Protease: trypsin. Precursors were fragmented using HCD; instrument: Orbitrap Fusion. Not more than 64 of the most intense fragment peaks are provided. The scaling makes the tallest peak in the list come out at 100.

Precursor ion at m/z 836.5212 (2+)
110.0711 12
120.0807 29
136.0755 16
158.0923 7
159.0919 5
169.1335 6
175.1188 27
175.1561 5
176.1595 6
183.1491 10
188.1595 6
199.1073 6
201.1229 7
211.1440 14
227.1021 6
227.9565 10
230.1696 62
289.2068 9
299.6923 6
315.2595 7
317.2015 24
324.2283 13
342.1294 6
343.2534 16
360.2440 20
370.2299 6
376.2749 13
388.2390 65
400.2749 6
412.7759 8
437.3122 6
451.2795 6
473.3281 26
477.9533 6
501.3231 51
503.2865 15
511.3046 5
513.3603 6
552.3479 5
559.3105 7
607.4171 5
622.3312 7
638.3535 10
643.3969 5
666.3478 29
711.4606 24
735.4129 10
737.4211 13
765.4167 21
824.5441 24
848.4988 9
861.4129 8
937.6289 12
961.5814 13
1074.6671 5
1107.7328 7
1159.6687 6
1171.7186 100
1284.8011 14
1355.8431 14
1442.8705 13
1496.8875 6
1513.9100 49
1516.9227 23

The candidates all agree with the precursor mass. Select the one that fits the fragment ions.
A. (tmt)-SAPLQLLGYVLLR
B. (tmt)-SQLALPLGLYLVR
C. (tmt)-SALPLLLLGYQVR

Option C.

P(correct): 0.99
Peak identities: 175.1188 [y1] | 622.3312 [y5] | 735.4129 [y6] | 848.4988 [y7] | 961.5814 [y8] | 1074.6671 [y9] | 1171.7186 [y10] | 1284.8011 [y11] | 1355.8431 [y12] | 317.2015 [b1] | 388.2390 [b2] | 501.3231 [b3] | 711.4606 [b5] | 824.5441 [b6] | 937.6289 [b7] | 1107.7328 [b9] | 158.0923 [y1-NH3] | 370.2299 [b2-H2O] | 289.2068 [a1] | 360.2440 [a2] | 473.3281 [a3] | 183.1491 [internal-LP-CO] | 211.1440 [internal-LP] | 324.2283 [internal-LPL] | 437.3122 [internal-LPLL] | 607.4171 [internal-PLLLLG] | 136.0755 [imm. Y] | 230.1696 [cleaved tag]